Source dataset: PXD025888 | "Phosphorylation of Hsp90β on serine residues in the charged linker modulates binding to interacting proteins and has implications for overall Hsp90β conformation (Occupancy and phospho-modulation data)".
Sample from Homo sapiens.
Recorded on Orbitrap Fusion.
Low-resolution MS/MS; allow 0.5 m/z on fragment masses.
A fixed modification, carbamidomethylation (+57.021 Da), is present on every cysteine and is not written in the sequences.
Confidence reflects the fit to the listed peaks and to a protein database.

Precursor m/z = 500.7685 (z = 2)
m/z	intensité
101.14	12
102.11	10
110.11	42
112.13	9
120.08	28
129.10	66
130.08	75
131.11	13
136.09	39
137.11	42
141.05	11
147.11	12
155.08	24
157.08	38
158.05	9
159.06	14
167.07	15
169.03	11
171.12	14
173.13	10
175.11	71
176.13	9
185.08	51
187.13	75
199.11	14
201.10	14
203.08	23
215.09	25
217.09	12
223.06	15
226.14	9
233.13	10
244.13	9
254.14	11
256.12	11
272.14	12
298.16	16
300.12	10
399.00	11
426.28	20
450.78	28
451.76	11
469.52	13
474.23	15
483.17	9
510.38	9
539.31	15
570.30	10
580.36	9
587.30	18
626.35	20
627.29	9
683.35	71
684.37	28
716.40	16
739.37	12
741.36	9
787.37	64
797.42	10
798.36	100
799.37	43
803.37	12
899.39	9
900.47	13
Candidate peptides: {"TTDGSLQIR(+10)": "high"}
Chemical formula: C34[13C]6H71N9[15N]4O16 | Mass error: +0.0 ppm | Explained intensity: 34% | Bond coverage: 8 of 8
What each peak is:
y7: 798.36
y6: 683.35
a2: 175.11
y1: 185.08
y7 iso1: 799.37
y6 iso1: 684.37
b2: 203.08
y3: 426.28
y5: 626.35
y2: 298.16
y1-H2O: 167.07
y4: 539.31
b3-H2O: 300.12
y5 iso1: 627.29
y8: 899.39